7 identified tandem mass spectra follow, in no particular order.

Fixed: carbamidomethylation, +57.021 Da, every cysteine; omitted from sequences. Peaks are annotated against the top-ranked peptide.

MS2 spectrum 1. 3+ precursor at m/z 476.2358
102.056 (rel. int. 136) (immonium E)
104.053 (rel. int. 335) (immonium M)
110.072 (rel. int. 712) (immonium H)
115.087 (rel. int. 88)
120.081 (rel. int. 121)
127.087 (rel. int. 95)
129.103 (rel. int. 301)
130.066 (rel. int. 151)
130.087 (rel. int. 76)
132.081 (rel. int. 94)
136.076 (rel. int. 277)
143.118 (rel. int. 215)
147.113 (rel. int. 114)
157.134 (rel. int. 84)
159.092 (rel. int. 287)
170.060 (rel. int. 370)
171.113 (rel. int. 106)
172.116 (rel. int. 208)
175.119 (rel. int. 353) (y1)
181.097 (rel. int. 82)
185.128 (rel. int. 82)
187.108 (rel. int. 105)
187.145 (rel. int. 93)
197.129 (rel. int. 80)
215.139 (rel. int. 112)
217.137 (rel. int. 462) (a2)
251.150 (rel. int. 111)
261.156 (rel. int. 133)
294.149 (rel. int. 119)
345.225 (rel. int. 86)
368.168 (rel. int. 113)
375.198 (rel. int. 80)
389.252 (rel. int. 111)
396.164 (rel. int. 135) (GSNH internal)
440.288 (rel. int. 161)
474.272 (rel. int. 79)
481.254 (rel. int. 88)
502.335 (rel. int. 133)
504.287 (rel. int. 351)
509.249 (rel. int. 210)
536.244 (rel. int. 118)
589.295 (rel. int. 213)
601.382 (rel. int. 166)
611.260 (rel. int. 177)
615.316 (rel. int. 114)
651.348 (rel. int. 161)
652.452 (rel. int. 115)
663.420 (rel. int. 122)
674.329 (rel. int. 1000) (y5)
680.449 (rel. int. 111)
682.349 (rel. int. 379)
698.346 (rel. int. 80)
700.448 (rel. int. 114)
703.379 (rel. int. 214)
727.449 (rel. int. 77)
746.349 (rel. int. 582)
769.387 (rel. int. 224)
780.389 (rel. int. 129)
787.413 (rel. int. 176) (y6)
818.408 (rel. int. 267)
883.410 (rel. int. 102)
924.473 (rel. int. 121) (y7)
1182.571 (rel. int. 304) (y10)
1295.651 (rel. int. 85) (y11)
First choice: MIGSNHLPECLR
ID confidence: 99%
Error: -0.1 ppm
Bond coverage: 6 of 11

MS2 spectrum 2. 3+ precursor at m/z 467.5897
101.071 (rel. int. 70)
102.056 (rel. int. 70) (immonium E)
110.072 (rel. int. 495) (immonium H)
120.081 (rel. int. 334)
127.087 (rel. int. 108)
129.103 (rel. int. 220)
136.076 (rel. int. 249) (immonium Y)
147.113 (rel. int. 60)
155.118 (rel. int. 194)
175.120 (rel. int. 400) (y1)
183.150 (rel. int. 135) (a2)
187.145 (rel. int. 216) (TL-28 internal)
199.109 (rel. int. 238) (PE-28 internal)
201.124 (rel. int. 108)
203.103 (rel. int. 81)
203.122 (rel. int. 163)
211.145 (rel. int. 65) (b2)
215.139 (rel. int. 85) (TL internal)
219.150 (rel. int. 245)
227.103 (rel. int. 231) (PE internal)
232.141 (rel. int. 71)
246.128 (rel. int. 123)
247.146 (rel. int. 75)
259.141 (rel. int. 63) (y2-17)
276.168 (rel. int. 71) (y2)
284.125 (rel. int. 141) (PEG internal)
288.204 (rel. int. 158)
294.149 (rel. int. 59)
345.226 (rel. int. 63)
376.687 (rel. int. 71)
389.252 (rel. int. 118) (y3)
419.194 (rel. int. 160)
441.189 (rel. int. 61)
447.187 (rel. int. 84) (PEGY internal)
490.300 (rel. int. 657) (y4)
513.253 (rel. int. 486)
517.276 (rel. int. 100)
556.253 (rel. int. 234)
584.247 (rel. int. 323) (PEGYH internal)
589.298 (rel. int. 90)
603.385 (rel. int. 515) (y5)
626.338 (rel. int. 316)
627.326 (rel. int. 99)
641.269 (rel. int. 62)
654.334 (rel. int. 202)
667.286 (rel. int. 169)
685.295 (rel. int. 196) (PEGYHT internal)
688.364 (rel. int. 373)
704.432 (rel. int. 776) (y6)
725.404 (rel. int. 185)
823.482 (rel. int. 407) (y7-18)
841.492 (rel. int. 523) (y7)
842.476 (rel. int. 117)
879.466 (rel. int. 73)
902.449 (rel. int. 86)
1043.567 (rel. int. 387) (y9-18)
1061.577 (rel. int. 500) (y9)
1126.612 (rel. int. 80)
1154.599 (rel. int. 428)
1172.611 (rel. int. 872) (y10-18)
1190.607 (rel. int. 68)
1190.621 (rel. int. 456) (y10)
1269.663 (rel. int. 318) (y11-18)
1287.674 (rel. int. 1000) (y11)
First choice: LPEGYHTLTLTR
ID confidence: 99%
Error: +0.9 ppm
Bond coverage: 10 of 11

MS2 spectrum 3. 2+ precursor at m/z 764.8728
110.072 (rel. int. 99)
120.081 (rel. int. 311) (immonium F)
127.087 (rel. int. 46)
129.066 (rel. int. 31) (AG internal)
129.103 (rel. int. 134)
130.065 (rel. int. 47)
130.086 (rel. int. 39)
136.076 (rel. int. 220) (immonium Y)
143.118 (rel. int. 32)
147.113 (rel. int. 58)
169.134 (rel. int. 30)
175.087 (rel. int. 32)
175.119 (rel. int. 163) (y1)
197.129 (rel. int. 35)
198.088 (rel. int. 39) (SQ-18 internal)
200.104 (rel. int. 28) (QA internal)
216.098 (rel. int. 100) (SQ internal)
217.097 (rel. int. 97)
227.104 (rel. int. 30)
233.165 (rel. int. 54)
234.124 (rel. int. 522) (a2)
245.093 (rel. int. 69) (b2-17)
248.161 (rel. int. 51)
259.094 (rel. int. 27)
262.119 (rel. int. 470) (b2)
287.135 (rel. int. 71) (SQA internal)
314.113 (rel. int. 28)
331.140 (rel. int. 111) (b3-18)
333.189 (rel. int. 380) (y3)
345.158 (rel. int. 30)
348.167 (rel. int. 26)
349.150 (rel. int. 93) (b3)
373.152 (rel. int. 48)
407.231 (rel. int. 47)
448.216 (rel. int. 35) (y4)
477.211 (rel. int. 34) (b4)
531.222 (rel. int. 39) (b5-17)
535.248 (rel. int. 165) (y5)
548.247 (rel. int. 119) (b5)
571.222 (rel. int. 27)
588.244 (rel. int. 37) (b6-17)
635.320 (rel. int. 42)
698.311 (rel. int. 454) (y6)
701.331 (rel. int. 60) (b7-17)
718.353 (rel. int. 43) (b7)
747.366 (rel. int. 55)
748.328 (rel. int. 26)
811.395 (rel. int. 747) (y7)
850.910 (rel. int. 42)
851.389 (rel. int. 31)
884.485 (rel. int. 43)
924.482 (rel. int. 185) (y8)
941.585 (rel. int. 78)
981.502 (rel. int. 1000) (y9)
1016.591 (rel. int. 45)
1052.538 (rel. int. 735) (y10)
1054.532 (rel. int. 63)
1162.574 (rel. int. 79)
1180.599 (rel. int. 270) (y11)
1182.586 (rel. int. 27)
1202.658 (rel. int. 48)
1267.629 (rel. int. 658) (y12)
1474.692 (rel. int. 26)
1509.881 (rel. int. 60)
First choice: NFSQAGIIYSDGTR
ID confidence: 99%
Error: -0.5 ppm
Bond coverage: 11 of 13
From protein: Uncharacterized protein (HWQ14_12775, A0A7H8UFC2)

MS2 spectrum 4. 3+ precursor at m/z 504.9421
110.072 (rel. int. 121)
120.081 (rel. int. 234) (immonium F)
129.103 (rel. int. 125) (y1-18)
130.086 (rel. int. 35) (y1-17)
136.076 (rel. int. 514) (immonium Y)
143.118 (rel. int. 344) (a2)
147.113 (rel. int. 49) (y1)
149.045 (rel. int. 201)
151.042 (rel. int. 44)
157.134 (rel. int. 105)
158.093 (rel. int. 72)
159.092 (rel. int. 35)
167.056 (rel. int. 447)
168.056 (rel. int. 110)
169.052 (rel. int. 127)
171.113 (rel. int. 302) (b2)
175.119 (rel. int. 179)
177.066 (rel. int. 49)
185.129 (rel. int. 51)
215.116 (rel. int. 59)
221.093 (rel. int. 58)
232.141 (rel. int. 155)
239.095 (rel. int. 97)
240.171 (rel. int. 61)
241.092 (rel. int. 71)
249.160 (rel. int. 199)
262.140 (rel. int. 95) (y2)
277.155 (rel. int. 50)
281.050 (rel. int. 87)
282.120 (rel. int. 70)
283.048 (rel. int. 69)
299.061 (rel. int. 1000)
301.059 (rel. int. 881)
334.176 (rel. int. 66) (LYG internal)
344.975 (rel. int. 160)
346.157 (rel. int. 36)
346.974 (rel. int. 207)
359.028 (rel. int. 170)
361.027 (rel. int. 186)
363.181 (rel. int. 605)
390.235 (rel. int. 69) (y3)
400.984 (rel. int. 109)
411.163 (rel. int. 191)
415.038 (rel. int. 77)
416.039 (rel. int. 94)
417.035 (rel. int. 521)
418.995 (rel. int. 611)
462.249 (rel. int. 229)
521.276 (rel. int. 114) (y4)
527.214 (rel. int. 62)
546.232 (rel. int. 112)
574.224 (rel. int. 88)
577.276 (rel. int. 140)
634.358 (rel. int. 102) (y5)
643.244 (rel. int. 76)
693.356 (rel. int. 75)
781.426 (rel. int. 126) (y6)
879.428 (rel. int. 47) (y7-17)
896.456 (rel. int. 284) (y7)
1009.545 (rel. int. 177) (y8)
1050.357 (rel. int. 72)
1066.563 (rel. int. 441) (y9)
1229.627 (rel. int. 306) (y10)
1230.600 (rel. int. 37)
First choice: VALYGIDFLMKDK
ID confidence: 99%
Error: -0.9 ppm
Bond coverage: 11 of 12

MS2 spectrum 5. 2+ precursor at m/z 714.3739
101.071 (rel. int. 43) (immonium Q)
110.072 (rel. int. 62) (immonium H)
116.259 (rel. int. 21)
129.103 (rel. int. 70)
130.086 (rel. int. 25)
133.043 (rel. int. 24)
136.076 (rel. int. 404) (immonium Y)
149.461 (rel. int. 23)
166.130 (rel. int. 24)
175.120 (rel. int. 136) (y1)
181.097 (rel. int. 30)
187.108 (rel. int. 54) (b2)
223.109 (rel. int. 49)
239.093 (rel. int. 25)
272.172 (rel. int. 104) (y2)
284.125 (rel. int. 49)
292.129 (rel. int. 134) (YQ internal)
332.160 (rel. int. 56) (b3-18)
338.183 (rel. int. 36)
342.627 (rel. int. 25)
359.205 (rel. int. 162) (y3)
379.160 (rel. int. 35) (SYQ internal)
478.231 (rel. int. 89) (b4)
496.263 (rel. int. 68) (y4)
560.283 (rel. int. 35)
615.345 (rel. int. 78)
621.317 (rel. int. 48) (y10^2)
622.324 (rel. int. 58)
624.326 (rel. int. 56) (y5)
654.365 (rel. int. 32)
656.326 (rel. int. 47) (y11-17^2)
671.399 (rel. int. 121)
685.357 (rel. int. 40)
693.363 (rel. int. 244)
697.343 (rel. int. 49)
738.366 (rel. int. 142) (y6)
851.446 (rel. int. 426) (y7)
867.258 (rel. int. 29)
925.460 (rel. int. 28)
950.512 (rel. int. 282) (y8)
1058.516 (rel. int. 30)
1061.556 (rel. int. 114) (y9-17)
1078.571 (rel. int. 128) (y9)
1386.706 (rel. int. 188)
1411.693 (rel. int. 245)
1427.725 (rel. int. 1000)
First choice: VSYQVLNQHSPR
ID confidence: 99%
Error: +1.1 ppm
Bond coverage: 10 of 11

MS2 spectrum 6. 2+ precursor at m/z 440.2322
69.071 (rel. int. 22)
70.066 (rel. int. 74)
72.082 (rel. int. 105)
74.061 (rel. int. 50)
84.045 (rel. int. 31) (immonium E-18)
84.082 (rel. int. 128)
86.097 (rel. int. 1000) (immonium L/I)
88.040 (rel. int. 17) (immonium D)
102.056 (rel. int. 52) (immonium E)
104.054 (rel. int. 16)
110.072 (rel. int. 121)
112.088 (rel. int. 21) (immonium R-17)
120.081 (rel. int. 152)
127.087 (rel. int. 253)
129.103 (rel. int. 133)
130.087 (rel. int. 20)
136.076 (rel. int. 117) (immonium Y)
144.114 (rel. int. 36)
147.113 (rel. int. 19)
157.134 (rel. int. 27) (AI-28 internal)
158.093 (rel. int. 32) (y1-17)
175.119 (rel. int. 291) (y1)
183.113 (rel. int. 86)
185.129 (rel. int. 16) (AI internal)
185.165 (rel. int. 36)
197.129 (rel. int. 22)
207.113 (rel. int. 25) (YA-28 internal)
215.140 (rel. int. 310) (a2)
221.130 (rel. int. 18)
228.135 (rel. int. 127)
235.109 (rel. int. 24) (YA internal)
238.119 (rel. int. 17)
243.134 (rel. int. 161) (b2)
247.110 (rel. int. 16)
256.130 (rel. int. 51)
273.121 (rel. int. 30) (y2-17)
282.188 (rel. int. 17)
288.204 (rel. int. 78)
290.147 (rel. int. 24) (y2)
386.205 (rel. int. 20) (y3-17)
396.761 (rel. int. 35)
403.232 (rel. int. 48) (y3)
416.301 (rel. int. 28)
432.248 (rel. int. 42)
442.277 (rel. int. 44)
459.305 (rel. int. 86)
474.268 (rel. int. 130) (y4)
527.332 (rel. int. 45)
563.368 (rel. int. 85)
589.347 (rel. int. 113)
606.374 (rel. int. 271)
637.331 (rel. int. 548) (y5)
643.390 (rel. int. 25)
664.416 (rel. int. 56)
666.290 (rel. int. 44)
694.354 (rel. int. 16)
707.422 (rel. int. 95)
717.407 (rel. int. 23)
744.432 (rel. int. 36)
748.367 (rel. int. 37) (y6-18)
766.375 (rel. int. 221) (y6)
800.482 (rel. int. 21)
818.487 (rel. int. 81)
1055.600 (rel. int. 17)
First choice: IEYAIDR
ID confidence: 99%
Error: +0.1 ppm
Bond coverage: 6 of 6

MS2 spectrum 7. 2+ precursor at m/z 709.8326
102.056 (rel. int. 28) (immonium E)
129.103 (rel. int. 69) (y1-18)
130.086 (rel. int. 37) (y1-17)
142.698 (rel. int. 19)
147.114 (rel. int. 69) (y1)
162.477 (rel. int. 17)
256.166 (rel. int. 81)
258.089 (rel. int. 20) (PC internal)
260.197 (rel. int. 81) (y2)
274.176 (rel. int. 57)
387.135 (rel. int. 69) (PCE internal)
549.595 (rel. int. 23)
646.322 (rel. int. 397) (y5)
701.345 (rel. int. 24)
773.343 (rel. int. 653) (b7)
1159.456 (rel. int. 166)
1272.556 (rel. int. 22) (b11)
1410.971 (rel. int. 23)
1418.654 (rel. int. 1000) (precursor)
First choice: ARDVESDPCEIK
ID confidence: 90%
Error: -0.1 ppm
Bond coverage: 3 of 11

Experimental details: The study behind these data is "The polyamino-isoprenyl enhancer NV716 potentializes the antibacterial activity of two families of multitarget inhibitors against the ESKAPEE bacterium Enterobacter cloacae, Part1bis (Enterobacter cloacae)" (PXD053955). This sample is of Enterobacter cloacae origin. Enzyme used for proteolysis: trypsin. Instrument = Q Exactive Plus. These are deconvoluted peaks, so an ion of higher charge, the precursor included, can appear at its 1+ m/z.